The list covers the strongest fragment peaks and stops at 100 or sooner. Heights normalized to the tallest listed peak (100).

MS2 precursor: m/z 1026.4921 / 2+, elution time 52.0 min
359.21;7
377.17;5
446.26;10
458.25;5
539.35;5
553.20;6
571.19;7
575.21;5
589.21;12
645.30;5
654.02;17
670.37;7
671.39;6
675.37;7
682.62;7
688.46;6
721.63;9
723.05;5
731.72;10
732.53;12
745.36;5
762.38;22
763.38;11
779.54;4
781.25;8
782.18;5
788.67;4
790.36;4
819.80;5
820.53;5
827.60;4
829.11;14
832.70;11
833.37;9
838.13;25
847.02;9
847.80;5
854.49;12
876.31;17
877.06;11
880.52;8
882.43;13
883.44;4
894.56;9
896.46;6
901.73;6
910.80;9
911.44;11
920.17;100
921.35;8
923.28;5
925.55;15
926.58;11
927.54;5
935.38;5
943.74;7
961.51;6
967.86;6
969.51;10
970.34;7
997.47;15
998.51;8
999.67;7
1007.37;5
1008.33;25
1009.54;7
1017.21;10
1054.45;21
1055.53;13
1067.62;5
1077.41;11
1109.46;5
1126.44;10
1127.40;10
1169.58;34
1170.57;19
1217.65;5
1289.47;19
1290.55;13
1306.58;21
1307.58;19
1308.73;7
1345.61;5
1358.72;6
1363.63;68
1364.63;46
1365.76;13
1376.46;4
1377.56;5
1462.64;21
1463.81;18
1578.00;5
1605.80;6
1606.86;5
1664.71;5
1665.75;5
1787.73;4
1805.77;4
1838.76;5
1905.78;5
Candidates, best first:
#1 IVSSSDVGHDEYSTQSLVK selected as M+1 (prob. 75%)
#2 IVSSSDVGHDEYSTQ(+0.98)SLVK (prob. 10%)
The extra dalton could be deamidation or an isotope peak.
Protein: Spectrin beta chain, non-erythrocytic 1 (SPTBN1, Q01082) | Position in protein: 766-784 | Observed mass: 2050.970 Da (M+1 peak)
Peaks accounted for, assuming the first:
* 446.26 = y4
* 675.37 = y6
* 762.38 = y7
* 925.55 = y8
* 1054.45 = y9
* 1169.58 = y10
* 1306.58 = y11
* 654.02 = y11++
* 1363.63 = y12
* 1462.64 = y13
* 731.72 = y13++
* 833.37 = y15++
* 876.31 = y16++
* 1838.76 = y17
* 920.17 = y17++
* 589.21 = b6
* 882.43 = b9
* 997.47 = b10
* 1126.44 = b11
* 1289.47 = b12
* 1376.46 = b13
* 1605.80 = b15
* 847.02 = b16++
* 1805.77 = b17
* 1345.61 = y12-H2O
* 571.19 = b6-H2O
* 670.37 = b7-H2O
* 1109.46 = b11-NH3
* 1787.73 = b17-H2O
* 969.51 = y18++ or a10
* 1017.21 = precursor-H2O++
* 763.38 = y7 iso1
* 883.44 = b9 iso1
* 926.58 = y8 iso1
* 998.51 = b10 iso1
* 1055.53 = y9 iso1
* 1170.57 = y10 iso1
* 1290.55 = b12 iso1
* 1307.58 = y11 iso1
* 1364.63 = y12 iso1
* 1463.81 = y13 iso1
* 1606.86 = b15 iso1

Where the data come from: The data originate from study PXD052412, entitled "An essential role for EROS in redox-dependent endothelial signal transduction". The sample derives from Homo sapiens. Recorded for this sample: strain: HUVEC; material: cells. Digestion was done with trypsin. Setup: LTQ Orbitrap Elite, CID. Low-resolution MS/MS; allow 0.5 m/z on fragment masses.